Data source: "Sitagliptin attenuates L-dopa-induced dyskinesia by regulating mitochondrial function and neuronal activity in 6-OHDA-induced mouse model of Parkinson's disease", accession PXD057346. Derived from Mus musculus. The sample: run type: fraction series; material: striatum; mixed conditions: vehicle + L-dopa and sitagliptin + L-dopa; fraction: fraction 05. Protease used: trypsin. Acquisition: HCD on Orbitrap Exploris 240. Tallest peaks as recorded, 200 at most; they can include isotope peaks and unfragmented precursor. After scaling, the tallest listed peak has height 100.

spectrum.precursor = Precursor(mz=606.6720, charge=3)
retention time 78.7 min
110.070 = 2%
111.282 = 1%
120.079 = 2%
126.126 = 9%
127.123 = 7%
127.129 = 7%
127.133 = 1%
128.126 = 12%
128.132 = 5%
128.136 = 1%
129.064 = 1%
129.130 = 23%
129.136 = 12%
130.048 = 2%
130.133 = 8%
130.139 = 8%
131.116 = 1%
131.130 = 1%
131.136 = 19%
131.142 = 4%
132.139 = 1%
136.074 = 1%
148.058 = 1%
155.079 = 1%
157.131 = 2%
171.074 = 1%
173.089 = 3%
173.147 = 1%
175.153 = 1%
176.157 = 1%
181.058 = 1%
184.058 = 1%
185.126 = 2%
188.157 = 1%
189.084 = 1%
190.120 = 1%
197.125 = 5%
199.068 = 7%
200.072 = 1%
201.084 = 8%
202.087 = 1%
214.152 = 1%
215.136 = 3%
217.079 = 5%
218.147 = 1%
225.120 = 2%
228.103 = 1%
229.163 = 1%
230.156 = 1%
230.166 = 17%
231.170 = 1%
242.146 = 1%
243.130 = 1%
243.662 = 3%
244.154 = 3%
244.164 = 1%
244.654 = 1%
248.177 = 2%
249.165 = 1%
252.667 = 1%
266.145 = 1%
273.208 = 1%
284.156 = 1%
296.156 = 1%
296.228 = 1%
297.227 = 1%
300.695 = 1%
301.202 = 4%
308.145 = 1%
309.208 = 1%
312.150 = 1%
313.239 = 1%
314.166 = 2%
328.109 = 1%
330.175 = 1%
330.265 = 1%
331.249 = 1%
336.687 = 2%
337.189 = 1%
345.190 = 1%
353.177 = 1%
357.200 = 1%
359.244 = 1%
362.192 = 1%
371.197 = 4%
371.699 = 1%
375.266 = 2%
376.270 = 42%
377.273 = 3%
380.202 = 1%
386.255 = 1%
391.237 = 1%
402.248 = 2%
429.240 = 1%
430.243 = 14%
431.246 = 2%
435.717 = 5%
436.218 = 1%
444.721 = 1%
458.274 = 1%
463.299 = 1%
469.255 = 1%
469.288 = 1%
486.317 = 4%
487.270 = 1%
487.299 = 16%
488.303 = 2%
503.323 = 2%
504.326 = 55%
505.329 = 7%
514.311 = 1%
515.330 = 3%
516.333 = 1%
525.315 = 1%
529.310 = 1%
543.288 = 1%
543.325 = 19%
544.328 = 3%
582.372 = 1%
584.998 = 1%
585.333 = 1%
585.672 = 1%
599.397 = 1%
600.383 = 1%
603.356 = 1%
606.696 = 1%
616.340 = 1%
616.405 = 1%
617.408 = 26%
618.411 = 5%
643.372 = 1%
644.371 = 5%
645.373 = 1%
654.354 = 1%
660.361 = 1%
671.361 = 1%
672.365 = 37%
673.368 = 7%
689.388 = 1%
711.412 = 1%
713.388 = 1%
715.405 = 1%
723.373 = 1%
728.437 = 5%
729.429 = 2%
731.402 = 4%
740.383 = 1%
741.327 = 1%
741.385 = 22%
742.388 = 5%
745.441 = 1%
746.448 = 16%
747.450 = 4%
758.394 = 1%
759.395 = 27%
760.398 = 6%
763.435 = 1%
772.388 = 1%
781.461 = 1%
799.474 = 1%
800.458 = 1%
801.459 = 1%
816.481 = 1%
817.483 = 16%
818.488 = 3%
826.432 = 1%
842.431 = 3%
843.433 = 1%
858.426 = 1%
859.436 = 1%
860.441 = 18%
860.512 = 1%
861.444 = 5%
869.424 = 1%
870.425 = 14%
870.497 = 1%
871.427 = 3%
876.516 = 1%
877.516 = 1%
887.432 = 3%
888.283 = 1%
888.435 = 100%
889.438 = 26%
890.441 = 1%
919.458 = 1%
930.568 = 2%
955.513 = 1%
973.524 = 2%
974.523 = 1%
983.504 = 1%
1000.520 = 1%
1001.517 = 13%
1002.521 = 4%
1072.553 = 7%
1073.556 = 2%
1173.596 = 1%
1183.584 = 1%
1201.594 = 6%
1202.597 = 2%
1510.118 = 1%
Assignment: (tmt)-AELESEIAELQK(tmt), probability 99%
Modifications: a TMT 6/10/11-plex tag on the N-terminus and a TMT 6/10/11-plex tag on K12; Chemical formula: C74[13C]8H138N16[15N]2O27; Monoisotopic mass: 1817.0188 Da; Mass error: -13.5 ppm; Share of listed intensity explained: 89%; Cleavages seen: 11 of 11; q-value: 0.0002; Species: Mus musculus; Precursor neutral mass: 1816.994 Da
What each peak is: y1 at 376.270; y2 at 504.326; y2 2+ at 252.667; y3 at 617.408; y3 2+ at 309.208; y4 at 746.448; y5 at 817.483; y6 at 930.568; b1 at 301.202; b2 at 430.243; b3 at 543.325; b4 at 672.365; b5 at 759.395; b6 at 888.435; b7 at 1001.517; b8 at 1072.553; b9 at 1201.594; y1-NH3 at 359.244; y2-H2O at 486.317; y2-NH3 at 487.299; y2-NH3 2+ at 244.154; y3-H2O at 599.397; y3-NH3 at 600.383; y3-NH3 2+ at 300.695; y4-H2O at 728.437; y4-NH3 at 729.429; y5-H2O at 799.474; y5-NH3 at 800.458; b3-H2O at 525.315; b4-H2O at 654.354; b5-H2O at 741.385; b6-H2O at 870.425; b7-H2O at 983.504; b9-H2O at 1183.584; a1 at 273.208; a2 at 402.248; a3 at 515.330; a4 at 644.371; a5 at 731.402; a6 at 860.441; a7 at 973.524; a9 at 1173.596; int. IA-CO at 157.131; int. AE-CO at 173.089; int. IA at 185.126; int. ES-CO at 189.084; int. ES-H2O at 199.068; int. AE at 201.084; int. LQ-CO at 214.152; int. EL-CO at 215.136; int. ES at 217.079; int. EL-H2O at 225.120; int. LQ at 242.146; int. EL at 243.130; int. EIA-H2O at 296.156; int. EIA at 314.166; tag ion at 230.166; reporter at 126.126; reporter at 127.123; reporter at 127.129; reporter at 127.133; reporter at 128.126; reporter at 128.132; reporter at 128.136; reporter at 129.130; reporter at 129.136; reporter at 130.133; reporter at 130.139; reporter at 131.130; reporter at 131.136; reporter at 131.142; reporter isotope at 132.139; int. ES-H2O isotope at 200.072; int. AE isotope at 202.087; tag ion isotope at 231.170; y2-NH3 2+ isotope at 244.654; y1 isotope at 377.273; b2 isotope at 431.246; y2-NH3 isotope at 488.303; y2 isotope at 505.329; a3 isotope at 516.333; b3 isotope at 544.328; y3 isotope at 618.411; a4 isotope at 645.373; b4 isotope at 673.368; b5-H2O isotope at 742.388; y4 isotope at 747.450; b5 isotope at 760.398; y5-NH3 isotope at 801.459; y5 isotope at 818.488; a6 isotope at 861.444; b6-H2O isotope at 871.427; b6 isotope at 889.438; b6 2nd isotope at 890.441; a7 isotope at 974.523; b7 isotope at 1002.521; b8 isotope at 1073.556; b9 isotope at 1202.597